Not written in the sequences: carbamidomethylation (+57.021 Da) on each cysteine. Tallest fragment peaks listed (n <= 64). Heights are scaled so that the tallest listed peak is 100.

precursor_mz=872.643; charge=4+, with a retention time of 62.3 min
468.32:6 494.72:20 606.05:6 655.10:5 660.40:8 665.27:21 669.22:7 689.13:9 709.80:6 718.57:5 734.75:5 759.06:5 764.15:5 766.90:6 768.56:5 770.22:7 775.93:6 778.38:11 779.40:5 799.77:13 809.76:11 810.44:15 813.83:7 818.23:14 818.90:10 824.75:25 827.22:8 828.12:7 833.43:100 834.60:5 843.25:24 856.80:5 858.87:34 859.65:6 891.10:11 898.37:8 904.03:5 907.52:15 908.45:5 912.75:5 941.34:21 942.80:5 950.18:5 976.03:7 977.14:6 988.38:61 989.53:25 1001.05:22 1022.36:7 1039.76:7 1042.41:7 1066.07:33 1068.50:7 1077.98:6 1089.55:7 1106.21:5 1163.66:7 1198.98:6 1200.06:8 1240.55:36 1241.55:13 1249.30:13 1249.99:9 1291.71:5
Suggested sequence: LTPRPS[Phospho]PS[Phospho]PMIESTPMSIAGDATPLLDEMDR as its M+2 isotope - 0.20 or LTPRPS[Phospho]PSPMIEST[Phospho]PMSIAGDATPLLDEMDR as its M+2 isotope - 0.15 or LTPRPSPS[Phospho]PMIEST[Phospho]PMSIAGDATPLLDEMDR as its M+2 isotope - 0.10 or LTPRPS[Phospho]PSPMIESTPMS[Phospho]IAGDATPLLDEMDR as its M+2 isotope - 0.10
Same sequence; the site is what is uncertain.
Observed mass: 3486.543 Da (M+2 peak)
Ion assignments, taking the likeliest candidate: 468.32 b4, 494.72 y8²⁺, 665.27 y5, 778.38 y6, 779.40 y6+i, 858.87 y16-H2O²⁺, 898.37 b8-H3PO4, 907.52 y17-H2O²⁺, 988.38 y8, 989.53 y8+i, 1066.07 y20-H2O²⁺, 1089.55 y9, 1163.66 b21²⁺, 1198.98 b22²⁺, 1240.55 b23-H2O²⁺, 1249.99 b23²⁺

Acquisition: The biological material was derived from Mus musculus. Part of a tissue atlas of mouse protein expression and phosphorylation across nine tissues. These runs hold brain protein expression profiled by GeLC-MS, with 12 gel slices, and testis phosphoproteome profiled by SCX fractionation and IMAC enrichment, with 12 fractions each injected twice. Sample conditions: run type: fraction series; material: testis; extract: phosphopeptides, SCX-IMAC enrichment; fraction: 4. Enzymatic digestion was performed using trypsin. MS2 spectra: CID, acquired on LTQ Orbitrap. Fragment tolerance: 0.5 m/z.